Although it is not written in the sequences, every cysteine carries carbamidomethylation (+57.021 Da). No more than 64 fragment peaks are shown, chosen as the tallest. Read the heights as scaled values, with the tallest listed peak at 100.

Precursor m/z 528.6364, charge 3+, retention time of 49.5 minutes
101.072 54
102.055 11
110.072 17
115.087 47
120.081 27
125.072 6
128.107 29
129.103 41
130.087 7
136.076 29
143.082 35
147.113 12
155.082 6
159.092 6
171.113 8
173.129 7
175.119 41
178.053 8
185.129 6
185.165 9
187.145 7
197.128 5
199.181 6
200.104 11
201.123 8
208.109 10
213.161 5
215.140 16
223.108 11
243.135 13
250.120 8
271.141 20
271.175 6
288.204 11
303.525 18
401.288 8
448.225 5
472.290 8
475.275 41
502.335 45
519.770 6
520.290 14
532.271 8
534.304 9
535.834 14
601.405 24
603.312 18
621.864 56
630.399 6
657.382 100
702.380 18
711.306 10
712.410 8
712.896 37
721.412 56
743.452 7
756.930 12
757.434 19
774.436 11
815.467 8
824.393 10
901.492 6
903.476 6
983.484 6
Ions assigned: [(175.12, "y_1 +R"), (288.20, "y_2 +L"), (401.29, "y_3 +L"), (502.34, "y_4 +T"), (601.41, "y_5 +V"), (535.83, "y_9++"), (621.86, "y_11++ +GD"), (657.38, "y_12++ +A"), (721.41, "y_13++ +Q"), (756.93, "y_14++ +A"), (143.08, "b_2 +AA"), (271.14, "b_3 +Q"), (983.48, "b_10"), (271.18, "y_2-NH3"), (712.41, "y_13-H2O++"), (712.90, "y_13-NH3++"), (125.07, "b_2-H2O"), (115.09, "a_2"), (173.13, "VT-CO internal"), (185.13, "AL internal"), (185.17, "LV-CO internal"), (187.15, "TL-CO internal"), (197.13, "TL-H2O internal"), (200.10, "AQ internal"), (201.12, "VT internal"), (213.16, "LV internal"), (215.14, "TL internal"), (101.07, "immonium Q"), (102.06, "immonium E"), (757.43, "y_14++ M+1")]
Best match: AAQAGDREALVTLLR
Probability correct: 99%
Modified residues: none | Molecular formula: C67H118N22O22 | Calculated monoisotopic mass: 1582.8791 Da | Explained intensity: 61% | From protein: RNA polymerase sigma-70 factor (ECF subfamily) (DFP98_124105, A0A3D9IRB8) | Location: 9-23 | Residues the ladder does not order: G5-D6, R7-L10

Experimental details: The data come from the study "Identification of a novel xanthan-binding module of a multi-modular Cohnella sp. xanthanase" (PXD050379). The sample was obtained from Cohnella sp. Experimental condition: strain: 56 VKM B-36720; genome: JAZDQE000000000; material: culture supernatant (secretome); extract: in-gel tryptic digest. The peptides come from proteins digested with trypsin. Instrument and fragmentation method: Q Exactive HF, HCD.